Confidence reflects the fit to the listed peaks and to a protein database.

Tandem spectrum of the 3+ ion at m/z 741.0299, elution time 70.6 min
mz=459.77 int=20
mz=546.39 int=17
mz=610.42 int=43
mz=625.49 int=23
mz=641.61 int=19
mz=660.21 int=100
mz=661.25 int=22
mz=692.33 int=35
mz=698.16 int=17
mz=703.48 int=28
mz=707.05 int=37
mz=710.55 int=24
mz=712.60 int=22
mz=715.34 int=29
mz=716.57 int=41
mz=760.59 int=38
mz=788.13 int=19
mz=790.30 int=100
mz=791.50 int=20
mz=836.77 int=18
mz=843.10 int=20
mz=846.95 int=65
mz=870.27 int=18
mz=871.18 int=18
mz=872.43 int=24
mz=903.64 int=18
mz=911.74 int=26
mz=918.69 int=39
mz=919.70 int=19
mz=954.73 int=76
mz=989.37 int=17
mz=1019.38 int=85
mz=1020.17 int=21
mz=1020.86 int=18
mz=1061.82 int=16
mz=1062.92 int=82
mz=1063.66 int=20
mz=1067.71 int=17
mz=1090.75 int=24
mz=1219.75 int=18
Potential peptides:
1) PSESELFIVEGDSAGGSAKQGR | 0.90
Modified residues: none; Matched intensity: 56%; Source protein: DNA gyrase subunit B (gyrB, A0A6C0UT41); Protein positions: 420-441; Protein's organism: Haloferax volcanii; Termini: one end was not made by the enzyme; Order not fixed by the main ion series: S4-L6, G11-D12, S13-A14, G16-R22
Peak labels: y13²⁺ (610.42), b6-H2O (625.49), y14²⁺ (660.21), y7 (703.48), y15²⁺ (716.57), y8 (760.59), y16²⁺ (790.30), b8 (903.64), y10 (918.69), y10 iso1 (919.70), y19²⁺ (954.73), y20²⁺ (1019.38), y21²⁺ (1062.92), y12 (1090.75), y13 (1219.75)

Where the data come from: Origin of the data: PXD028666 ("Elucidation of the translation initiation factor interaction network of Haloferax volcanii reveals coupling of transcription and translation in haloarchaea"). Source organism: Haloferax volcanii. Conditions of this sample: material: cytoplasmic extract, nickel affinity eluate; extract: His6-tag co-affinity isolation, tryptic digest. The proteins had been digested by trypsin. These are CID spectra acquired on LTQ Orbitrap Velos. Expect fragment mass errors of up to 0.5 m/z.